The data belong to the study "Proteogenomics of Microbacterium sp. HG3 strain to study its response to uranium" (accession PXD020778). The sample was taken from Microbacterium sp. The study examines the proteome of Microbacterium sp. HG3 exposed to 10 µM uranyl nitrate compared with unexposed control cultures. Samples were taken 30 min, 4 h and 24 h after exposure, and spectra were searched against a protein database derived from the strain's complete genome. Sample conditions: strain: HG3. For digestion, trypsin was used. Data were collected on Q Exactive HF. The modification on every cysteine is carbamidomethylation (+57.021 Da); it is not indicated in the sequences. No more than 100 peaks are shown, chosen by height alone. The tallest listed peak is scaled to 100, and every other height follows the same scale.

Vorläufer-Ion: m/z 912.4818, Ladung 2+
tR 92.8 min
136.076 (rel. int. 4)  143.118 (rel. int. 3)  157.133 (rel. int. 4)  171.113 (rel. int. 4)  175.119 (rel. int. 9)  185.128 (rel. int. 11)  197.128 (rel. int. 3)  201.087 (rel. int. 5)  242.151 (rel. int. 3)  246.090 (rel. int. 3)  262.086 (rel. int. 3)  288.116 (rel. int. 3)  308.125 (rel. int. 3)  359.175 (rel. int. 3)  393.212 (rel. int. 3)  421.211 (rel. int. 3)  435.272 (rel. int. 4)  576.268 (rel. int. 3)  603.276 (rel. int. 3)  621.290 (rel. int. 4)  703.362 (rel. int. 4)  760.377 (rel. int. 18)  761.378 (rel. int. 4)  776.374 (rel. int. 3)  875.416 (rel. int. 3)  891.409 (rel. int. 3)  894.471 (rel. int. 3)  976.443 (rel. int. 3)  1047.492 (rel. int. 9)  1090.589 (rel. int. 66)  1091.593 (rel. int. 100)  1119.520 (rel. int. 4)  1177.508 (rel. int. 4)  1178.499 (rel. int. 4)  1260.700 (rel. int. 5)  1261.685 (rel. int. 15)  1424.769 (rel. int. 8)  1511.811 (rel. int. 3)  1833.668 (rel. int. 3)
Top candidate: IAESYGIPVVSTGDIFR, probable, 90%
PTMs: none
Precursor error: +1.4 ppm
Matched intensity: 35%
Precursor neutral mass: 1822.949 Da
Ions assigned: 175.119 y1, 435.272 y3, 894.471 y8, 1090.589 y10, 1260.700 y12, 185.128 b2, 621.290 b6, 603.276 b6-H2O, 157.133 a2, 308.125 SYG internal, 421.211 SYGI internal, 136.076 immonium Y